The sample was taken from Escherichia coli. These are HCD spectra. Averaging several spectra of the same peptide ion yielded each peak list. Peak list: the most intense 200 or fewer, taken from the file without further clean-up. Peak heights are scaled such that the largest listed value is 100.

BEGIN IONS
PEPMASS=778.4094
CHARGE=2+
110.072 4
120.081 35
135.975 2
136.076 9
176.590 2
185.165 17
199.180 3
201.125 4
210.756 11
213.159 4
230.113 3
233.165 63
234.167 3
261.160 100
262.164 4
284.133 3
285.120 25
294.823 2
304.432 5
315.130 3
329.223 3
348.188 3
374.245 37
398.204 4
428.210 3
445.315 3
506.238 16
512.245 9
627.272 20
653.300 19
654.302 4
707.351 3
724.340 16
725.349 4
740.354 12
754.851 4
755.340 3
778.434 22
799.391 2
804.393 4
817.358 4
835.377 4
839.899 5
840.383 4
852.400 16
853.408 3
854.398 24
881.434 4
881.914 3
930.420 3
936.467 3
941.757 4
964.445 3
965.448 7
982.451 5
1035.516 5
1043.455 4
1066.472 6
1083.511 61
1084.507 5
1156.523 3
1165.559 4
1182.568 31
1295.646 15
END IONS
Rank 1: FLLVTQNIDNLHE (confidence 0.99)
Mods: none | Elemental formula: C70H110N18O22 | Calculated mass: 1554.8042 Da | Bonds covered: 10 of 12 | Protein match: NAD-dependent protein deacylase (cobB, P75960) | Protein positions: 124-136 | Taxon: Escherichia coli
Peak identities:
110.07 → imm. H
120.08 → imm. F
185.17 → int LV-CO
201.13 → int VT
213.16 → int LV
230.11 → int TQ
233.17 → a2
234.17 → a2 iso1
261.16 → b2
262.16 → b2 iso1
285.12 → y2
374.25 → b3
398.20 → y3
512.25 → y4
627.27 → y5
740.35 → y6
854.40 → y7
964.45 → y8-H2O
965.45 → y8-NH3
982.45 → y8
1066.47 → y9-NH3
1083.51 → y9
1084.51 → y9 iso1
1165.56 → y10-NH3
1182.57 → y10
1295.65 → y11